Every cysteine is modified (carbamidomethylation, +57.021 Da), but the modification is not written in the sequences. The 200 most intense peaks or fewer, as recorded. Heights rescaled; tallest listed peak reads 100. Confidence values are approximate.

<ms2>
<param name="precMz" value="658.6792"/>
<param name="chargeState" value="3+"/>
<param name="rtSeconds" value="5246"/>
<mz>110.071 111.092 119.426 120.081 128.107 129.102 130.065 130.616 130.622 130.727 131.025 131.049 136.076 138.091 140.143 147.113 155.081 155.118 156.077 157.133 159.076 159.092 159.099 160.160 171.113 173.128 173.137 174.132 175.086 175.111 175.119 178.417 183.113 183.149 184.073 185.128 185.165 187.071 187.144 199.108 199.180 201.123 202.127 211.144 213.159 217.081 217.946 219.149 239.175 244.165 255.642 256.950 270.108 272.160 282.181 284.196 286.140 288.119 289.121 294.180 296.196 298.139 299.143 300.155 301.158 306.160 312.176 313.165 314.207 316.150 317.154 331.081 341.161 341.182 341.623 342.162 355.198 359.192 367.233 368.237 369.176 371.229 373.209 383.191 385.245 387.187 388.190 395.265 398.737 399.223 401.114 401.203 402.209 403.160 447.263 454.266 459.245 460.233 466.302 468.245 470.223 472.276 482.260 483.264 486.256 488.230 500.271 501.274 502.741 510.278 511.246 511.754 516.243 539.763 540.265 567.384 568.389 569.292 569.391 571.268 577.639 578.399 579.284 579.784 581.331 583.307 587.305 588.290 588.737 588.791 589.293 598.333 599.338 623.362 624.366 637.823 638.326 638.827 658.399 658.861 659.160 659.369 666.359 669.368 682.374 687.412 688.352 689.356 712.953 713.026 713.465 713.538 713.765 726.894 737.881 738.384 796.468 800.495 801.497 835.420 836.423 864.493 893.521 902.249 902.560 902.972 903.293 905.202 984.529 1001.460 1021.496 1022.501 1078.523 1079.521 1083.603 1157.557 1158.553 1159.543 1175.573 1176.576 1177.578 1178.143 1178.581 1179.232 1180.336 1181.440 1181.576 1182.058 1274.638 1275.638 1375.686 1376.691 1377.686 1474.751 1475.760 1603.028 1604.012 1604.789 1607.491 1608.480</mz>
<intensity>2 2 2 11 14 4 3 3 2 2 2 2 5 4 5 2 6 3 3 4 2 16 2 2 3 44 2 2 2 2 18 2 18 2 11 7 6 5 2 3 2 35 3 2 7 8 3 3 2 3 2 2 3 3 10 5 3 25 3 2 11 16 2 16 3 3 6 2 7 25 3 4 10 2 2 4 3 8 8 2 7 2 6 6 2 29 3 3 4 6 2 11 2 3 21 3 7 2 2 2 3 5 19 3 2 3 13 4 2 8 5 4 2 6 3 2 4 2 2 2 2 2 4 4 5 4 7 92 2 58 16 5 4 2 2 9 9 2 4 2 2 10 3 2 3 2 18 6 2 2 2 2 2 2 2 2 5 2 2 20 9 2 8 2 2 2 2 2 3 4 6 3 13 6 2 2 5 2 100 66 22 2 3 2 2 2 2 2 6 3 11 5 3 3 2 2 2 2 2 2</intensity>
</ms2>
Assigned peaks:
| m/z | ion |
|---|---|
| 110.071 | H immonium |
| 120.081 | F immonium |
| 155.081 | int PG |
| 159.076 | int DA-CO |
| 159.092 | W immonium |
| 173.128 | a2 |
| 174.132 | a2 iso1 |
| 175.119 | y1 |
| 183.113 | b2-H2O |
| 185.165 | int IV-CO |
| 187.071 | int DA |
| 201.123 | b2 |
| 202.127 | b2 iso1 |
| 213.159 | int IV |
| 217.081 | int TD |
| 270.108 | int TDA-H2O |
| 284.196 | int AIV |
| 288.119 | int TDA |
| 289.121 | int TDA iso1 |
| 296.196 | int IVT-H2O |
| 298.139 | b3-H2O |
| 299.143 | b3-H2O iso1 |
| 300.155 | int DAI |
| 301.158 | int DAI iso1 |
| 312.176 | y2 |
| 314.207 | int IVT |
| 316.150 | b3 |
| 317.154 | b3 iso1 |
| 341.161 | int PGW |
| 342.162 | int PGW iso1 |
| 355.198 | int TVPG |
| 359.192 | a4 |
| 369.176 | b4-H2O |
| 385.245 | int AIVT |
| 387.187 | b4 |
| 388.190 | b4 iso1 |
| 399.223 | int DAIV |
| 401.203 | int TDAI |
| 402.209 | int TDAI iso1 |
| 459.245 | y3 |
| 472.276 | a5 |
| 482.260 | b5-H2O |
| 483.264 | b5-H2O iso1 |
| 488.230 | int PGWF |
| 500.271 | b5 |
| 501.274 | b5 iso1 |
| 502.741 | y7-NH3++ |
| 539.763 | y8++ |
| 540.265 | y8++ iso1 |
| 569.292 | y4-H2O |
| 579.284 | y9-H2O++ |
| 579.784 | y9-H2O++ iso1 |
| 581.331 | b6-H2O |
| 587.305 | y4 |
| 588.290 | y9++ |
| 588.791 | y9++ iso1 |
| 589.293 | y9++ iso2 |
| 637.823 | y10++ |
| 638.326 | y10++ iso1 |
| 638.827 | y10++ iso2 |
| 682.374 | b7-H2O |
| 688.352 | y5 |
| 689.356 | y5 iso1 |
| 737.881 | y12++ |
| 738.384 | y12++ iso1 |
| 835.420 | y6 |
| 836.423 | y6 iso1 |
| 1021.496 | y7 |
| 1022.501 | y7 iso1 |
| 1078.523 | y8 |
| 1079.521 | y8 iso1 |
| 1157.557 | y9-H2O |
| 1158.553 | y9-NH3 |
| 1175.573 | y9 |
| 1176.576 | y9 iso1 |
| 1177.578 | y9 iso2 |
| 1178.581 | y9 iso3 |
| 1274.638 | y10 |
| 1275.638 | y10 iso1 |
| 1375.686 | y11 |
| 1376.691 | y11 iso1 |
| 1377.686 | y11 iso2 |
| 1474.751 | y12 |
| 1475.760 | y12 iso1 |
Putative IDs:
1) VTDAIVTVPGWFTQFHR, very high
Chemical formula: C93H136N24O24; Theoretical neutral mass: 1973.0159 Da; Explained intensity: 73%; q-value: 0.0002; Protein: Molecular chaperones GRP170/SIL1, HSP70 superfamily (A0A0F7SXJ8); Precursor neutral mass: 1973.016 Da; Order taken from the database: V1-T2
Apparently also in the isolation window: ALFLHSPFAVPPSNLLPR/3 at m/z 659.38, with b2 185.128, b6 669.368, y7 796.468, y8 893.521, b9 984.529, b10 1083.603

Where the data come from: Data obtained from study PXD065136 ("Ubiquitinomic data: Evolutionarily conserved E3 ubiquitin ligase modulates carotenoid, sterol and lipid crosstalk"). Organism: Phaffia rhodozyma. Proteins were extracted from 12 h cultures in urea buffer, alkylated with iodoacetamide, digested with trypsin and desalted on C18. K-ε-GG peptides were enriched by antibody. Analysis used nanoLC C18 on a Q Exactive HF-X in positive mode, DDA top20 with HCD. Sample conditions: strain: CBS 6938; material: cells; time: 12 h culture; extract: K-ε-GG ubiquitin remnant peptide enrichment. The proteins had been digested by trypsin. The spectra come from Q Exactive HF-X, and fragmentation was by HCD.